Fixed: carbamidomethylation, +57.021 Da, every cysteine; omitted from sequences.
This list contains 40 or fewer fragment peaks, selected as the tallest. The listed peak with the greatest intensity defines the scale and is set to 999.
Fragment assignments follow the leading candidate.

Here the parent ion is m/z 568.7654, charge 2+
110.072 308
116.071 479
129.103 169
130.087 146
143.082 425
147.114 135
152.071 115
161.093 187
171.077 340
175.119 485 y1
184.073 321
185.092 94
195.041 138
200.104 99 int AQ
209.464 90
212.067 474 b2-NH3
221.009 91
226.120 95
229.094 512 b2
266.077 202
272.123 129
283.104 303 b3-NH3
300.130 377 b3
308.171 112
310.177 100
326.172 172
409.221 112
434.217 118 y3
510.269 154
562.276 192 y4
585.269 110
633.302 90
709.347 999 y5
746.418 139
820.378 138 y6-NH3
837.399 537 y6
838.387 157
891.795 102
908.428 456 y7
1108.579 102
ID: NNAQFQQMR
Assignment confidence: high
Mass error: -2.7 ppm
Share of listed intensity explained: 49%
Residues the ladder does not order: Q7-M8

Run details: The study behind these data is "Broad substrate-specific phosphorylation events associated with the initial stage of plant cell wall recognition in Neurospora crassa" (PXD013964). Material from Neurospora crassa was analysed. Sample details: strain: FGSC 2489; genotype: wild type; medium: Vogel's salts, pre-grown on 2% sucrose; treatment: D-xylose; dose: 2 mM; time: 2 minute. For digestion, trypsin was used. Instrument: Q Exactive.